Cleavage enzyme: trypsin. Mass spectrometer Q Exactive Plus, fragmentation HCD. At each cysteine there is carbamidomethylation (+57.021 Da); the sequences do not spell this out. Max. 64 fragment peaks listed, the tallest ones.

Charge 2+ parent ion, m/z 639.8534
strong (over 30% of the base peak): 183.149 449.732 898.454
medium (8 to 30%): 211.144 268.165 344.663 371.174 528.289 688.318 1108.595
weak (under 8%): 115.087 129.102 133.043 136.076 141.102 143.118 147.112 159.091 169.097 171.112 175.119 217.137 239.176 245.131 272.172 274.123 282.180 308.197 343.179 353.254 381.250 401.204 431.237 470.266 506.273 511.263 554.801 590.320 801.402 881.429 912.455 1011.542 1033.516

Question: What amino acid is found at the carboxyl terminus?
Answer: Arginine, written R.

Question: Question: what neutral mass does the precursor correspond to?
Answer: A neutral mass of 1277.692 Da follows from (m/z − 1.00728) × 2.

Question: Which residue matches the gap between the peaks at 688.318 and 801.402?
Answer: The gap amounts to 113.084; the matching residue is leucine or isoleucine (L/I) at residue mass 113.084.

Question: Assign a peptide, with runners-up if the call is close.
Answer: VAPLPICPGGAAR
Conf.: 99%

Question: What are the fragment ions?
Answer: imm C(cam) at 133.043; int. AP-CO at 141.102; a2 at 143.118; int. AP at 169.097; b2 at 171.112; y1 at 175.119; int. PL-CO at 183.149; int. PL at 211.144; b3 at 268.165; int. IC at 274.123; int. APL at 282.180; int. PLP at 308.197; y7++ at 344.663; a4 at 353.254; int. PIC at 371.174; b4 at 381.250; y8++ at 401.204; y5 at 431.237; y9++ at 449.732; y10++ at 506.273; y6-NH3 at 511.263; y6 at 528.289; y11++ at 554.801; y12++ at 590.320; y7 at 688.318; y8 at 801.402; y9-NH3 at 881.429; y9 at 898.454; y10 at 1011.542; y11 at 1108.595